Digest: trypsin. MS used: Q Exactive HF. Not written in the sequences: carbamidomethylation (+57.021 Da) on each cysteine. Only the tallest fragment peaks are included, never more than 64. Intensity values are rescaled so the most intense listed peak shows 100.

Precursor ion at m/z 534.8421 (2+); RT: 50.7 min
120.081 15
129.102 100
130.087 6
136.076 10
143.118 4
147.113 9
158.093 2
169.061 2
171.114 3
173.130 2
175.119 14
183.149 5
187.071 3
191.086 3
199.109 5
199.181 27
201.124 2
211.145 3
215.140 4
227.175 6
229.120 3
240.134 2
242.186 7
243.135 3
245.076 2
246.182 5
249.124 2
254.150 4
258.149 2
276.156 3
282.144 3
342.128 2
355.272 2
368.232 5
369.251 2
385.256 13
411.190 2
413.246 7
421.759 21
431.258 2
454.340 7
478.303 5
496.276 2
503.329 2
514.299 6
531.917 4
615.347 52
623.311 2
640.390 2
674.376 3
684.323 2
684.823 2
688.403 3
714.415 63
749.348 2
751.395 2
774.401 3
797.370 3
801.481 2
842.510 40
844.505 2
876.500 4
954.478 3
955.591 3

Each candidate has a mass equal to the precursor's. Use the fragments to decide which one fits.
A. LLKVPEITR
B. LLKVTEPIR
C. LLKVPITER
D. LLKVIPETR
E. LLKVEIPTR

B: LLKVTEPIR. b and y ions that find a matching peak: 10 for A, 12 for B, 10 for C, 10 for D and 10 for E.

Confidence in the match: high
Fragment assignments:
- 158.093: y1-NH3
- 173.130: internal-VT-CO
- 175.119: y1
- 183.149: internal-PI-CO
- 199.181: a2
- 201.124: internal-VT
- 211.145: internal-PI
- 227.175: b2
- 242.186: internal-LK
- 355.272: b3
- 368.232: y3-NH3
- 385.256: y3
- 413.246: y7-NH3++
- 421.759: y7++
- 454.340: b4
- 478.303: y8++
- 514.299: y4
- 615.347: y5
- 714.415: y6
- 842.510: y7
- 955.591: y8